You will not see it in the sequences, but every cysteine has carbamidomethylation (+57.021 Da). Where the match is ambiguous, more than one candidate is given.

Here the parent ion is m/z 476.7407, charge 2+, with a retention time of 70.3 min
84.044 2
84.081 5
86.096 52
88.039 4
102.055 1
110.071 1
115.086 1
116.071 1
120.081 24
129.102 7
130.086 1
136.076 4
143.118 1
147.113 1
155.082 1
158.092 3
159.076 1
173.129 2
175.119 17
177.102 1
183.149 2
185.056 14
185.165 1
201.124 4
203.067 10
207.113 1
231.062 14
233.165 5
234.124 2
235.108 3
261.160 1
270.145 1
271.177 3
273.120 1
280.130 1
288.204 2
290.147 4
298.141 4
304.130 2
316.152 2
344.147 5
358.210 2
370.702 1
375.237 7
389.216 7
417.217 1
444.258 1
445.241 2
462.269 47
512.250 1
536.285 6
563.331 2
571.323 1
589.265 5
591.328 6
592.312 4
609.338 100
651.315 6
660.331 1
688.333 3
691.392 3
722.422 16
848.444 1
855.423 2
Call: DDIFSSLR 99%
Monoisotopic mass: 951.4662 Da | Protein: J domain-containing protein (KIW84_076706, A0A9D5A1I4) | Position in protein: 143-150 | Species: Pisum sativum | Residues whose order the peaks leave open: none
Interpreted peaks: 86.10 is imm. L/I, 88.04 is a(1)+, 120.08 is imm. F, 158.09 is y(1)-NH3+, 173.13 is int SL-CO, 175.12 is y(1)+, 201.12 is int SL, 203.07 is a(2)+, 207.11 is int FS-CO, 231.06 is b(2)+, 233.17 is int IF-CO, 235.11 is int FS, 261.16 is int IF, 271.18 is y(2)-NH3+, 288.20 is y(2)+, 316.15 is a(3)+, 344.15 is b(3)+, 358.21 is y(3)-NH3+, 375.24 is y(3)+, 444.26 is y(4)-H2O+, 445.24 is y(4)-NH3+, 462.27 is y(4)+, 591.33 is y(5)-H2O+, 592.31 is y(5)-NH3+, 609.34 is y(5)+, 722.42 is y(6)+

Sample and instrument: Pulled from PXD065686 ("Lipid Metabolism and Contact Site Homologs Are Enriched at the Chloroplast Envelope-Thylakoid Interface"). This one is from Lathyrus oleraceus. Sample conditions: material: chloroplast membrane fraction; extract: sucrose gradient membrane fraction, in-gel tryptic digest. Peptides were generated by digestion with trypsin. MS/MS acquired on Orbitrap Eclipse.